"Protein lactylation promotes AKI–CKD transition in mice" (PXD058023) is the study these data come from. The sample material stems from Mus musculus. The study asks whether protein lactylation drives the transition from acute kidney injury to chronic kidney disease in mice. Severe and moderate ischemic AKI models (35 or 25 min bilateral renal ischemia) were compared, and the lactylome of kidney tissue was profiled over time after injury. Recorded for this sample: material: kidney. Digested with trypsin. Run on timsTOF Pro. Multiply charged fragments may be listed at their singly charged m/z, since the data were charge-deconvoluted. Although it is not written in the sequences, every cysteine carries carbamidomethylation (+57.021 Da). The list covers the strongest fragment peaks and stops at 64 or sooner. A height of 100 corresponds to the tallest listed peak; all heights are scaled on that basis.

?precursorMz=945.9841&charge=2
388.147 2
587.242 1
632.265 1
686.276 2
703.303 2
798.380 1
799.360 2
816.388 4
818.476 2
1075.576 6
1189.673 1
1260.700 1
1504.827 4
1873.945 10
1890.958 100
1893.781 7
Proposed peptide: QDGSPFAIEQMK(hib)VINK
Chance of being right: 0.40
Competing matches: none found
Neutral mass: 1889.954 Da
Peak assignments:
y6: 818.476
y8: 1075.576
b4: 388.147
b6: 632.265
b7: 703.303
b8: 816.388
b7-NH3: 686.276
b8-H2O: 798.380
b8-NH3: 799.360
precursor: 1890.958